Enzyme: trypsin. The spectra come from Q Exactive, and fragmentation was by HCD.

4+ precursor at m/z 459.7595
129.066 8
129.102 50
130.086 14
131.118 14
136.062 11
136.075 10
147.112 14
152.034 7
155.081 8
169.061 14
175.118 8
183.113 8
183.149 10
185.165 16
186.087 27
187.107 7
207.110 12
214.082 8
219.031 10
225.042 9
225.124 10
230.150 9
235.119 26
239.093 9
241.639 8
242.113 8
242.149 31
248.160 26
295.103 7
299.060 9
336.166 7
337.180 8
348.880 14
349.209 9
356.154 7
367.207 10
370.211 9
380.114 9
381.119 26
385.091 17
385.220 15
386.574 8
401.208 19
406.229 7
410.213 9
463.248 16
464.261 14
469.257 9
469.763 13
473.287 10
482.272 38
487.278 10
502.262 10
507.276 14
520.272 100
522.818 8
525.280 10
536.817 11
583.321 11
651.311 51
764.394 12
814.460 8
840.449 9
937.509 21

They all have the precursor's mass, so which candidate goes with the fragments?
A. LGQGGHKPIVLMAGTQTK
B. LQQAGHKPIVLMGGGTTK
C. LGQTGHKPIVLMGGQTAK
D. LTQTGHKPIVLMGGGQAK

B: LQQAGHKPIVLMGGGTTK.

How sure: 99%
Ion assignments: 147.11 (y1), 248.16 (y2), 349.21 (y3), 406.23 (y4), 463.25 (y5), 520.27 (y6), 651.31 (y7), 764.39 (y8), 242.15 (b2), 370.21 (b3), 487.28 (b9(2+)), 536.82 (b10(2+)), 129.10 (y1-H2O), 130.09 (y1-NH3), 230.15 (y2-H2O), 502.26 (y6-H2O), 225.12 (b2-NH3)